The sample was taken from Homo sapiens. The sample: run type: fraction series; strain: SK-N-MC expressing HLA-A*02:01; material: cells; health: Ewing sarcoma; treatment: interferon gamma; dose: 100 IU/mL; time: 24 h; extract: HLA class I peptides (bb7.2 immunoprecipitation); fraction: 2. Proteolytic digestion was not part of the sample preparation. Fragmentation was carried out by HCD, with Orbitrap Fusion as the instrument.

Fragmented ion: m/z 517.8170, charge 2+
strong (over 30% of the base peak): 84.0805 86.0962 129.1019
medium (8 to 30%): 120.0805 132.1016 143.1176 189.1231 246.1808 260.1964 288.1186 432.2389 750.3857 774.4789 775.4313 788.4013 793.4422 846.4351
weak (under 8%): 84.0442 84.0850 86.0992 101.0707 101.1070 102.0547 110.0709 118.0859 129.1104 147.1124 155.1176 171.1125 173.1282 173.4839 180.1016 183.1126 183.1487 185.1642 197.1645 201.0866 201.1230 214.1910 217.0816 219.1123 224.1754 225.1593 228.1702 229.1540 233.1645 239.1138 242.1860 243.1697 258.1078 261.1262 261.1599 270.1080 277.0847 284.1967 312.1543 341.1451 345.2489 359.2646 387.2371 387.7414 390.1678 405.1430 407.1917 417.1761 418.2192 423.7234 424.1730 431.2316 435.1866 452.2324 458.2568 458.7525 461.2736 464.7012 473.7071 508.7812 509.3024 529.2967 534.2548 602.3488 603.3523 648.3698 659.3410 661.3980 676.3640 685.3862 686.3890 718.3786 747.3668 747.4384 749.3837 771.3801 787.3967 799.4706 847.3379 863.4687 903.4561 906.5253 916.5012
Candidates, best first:
1) KISEAFVKI [99%]
PTMs: none | Formula: C49H83N11O13 | Monoisotopic mass: 1033.6172 Da | Mass error: +2.2 ppm | Matched intensity: 41% | Backbone bonds with an ion: 7 of 8 | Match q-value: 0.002 | Neutral mass: 1033.619 Da
Labelled peaks: 84.0442 -> Imm-E-H2O; 84.0805 -> Imm-K-NH3; 86.0962 -> Imm-L/I; 101.1070 -> a1; 102.0547 -> Imm-E; 120.0805 -> Imm-F; 132.1016 -> y1; 214.1910 -> a2; 224.1754 -> b2-H2O; 225.1593 -> b2-NH3; 242.1860 -> b2; 243.1697 -> y2-NH3; 260.1964 -> y2; 270.1080 -> internal-SEA-H2O; 288.1186 -> internal-SEA; 359.2646 -> y3; 435.1866 -> internal-SEAF; 458.2568 -> b4; 509.3024 -> prec-NH3++; 529.2967 -> b5; 648.3698 -> a6; 659.3410 -> b6-NH3; 676.3640 -> b6; 747.4384 -> a7; 775.4313 -> b7; 793.4422 -> y7; 906.5253 -> y8
Probably mixed in: GLIM(ox)EQVKV (2+, m/z 516.79): 118.0859 -> y1; 171.1125 -> b2; 246.1808 -> y2; 284.1967 -> b3; 345.2489 -> y3; 431.2316 -> b4; 602.3488 -> y5; 749.3837 -> y6; 787.3967 -> b7